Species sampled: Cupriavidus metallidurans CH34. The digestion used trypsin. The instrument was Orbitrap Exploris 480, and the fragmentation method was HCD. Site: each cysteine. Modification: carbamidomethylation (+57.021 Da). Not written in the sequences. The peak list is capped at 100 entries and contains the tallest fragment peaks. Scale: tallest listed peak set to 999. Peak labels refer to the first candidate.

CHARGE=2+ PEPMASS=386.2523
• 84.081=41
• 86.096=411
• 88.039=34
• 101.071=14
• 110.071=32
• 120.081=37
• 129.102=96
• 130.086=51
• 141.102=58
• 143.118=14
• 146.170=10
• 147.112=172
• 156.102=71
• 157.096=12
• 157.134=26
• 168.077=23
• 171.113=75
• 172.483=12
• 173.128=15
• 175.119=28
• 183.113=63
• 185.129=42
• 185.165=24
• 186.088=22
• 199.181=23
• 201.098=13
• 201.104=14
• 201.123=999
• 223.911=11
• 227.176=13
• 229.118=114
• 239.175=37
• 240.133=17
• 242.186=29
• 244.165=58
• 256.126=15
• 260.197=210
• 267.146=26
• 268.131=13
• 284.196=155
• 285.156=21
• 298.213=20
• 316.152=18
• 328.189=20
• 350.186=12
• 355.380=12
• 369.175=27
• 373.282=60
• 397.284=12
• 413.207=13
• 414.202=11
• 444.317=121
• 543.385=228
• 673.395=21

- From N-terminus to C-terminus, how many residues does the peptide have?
  Peptide length = 7 residues.

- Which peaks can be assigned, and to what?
  84.08 [immonium K-NH3]; 86.10 [immonium L/I]; 88.04 [a1+]; 129.10 [y1-H2O+]; 130.09 [y1-NH3+]; 143.12 [VA-CO internal]; 147.11 [y1+]; 157.13 [AI-CO internal]; 171.11 [VA internal]; 185.13 [AI internal]; 199.18 [IL-CO internal]; 201.12 [a2+]; 227.18 [IL internal]; 229.12 [b2+]; 242.19 [y2-H2O+]; 260.20 [y2+]; 284.20 [IVA internal]; 298.21 [AIL internal]; 328.19 [b3+]; 373.28 [y3+]; 444.32 [y4+]; 543.39 [y5+]

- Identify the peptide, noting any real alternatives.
  * DIVAILK: 0.98

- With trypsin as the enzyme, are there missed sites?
  No, none.

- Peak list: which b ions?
  b2 and b3.

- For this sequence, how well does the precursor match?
  The error is -0.2 ppm relative to the theoretical m/z of 386.2524.